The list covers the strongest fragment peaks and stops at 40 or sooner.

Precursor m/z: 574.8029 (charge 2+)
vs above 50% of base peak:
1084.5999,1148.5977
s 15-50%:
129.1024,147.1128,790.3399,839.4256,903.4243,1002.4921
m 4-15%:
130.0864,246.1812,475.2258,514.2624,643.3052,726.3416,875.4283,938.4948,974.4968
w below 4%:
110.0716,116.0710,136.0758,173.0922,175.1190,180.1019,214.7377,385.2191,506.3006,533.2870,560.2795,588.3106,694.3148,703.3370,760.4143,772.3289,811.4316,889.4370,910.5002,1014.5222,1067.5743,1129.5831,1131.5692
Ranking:
1. RVEEEM(+15.99)LVK (prob. 99%)
Modifications: oxidation on M6
Elemental formula: C48H85N13O17S
Theoretical neutral mass: 1147.5907 Da
Matched intensity: 68%
Precursor neutral mass: 1147.591 Da
Residues whose order the peaks leave open: R1-E3
Peaks accounted for: 129.1024 = y1-H2O, 130.0864 = y1-NH3, 147.1128 = y1, 246.1812 = y2, 385.2191 = b3, 506.3006 = y4, 514.2624 = b4, 643.3052 = b5, 726.3416 = b6-CH4SO, 772.3289 = b6-H2O, 790.3399 = b6, 839.4256 = b7-CH4SO, 875.4283 = a7, 903.4243 = b7, 938.4948 = b8-CH4SO, 974.4968 = a8, 1002.4921 = b8, 1148.5977 = p

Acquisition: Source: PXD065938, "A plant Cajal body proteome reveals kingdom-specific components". Sample: Nicotiana benthamiana. Sample conditions: material: leaf; extract: streptavidin-enriched biotinylated proteins; treatment: biotin labelling; method: Q Exactive HF, top7; pooled peak list. The proteins were cleaved with trypsin. Fragment m/z values are singly charged equivalents where a charge could be assigned, and as recorded otherwise.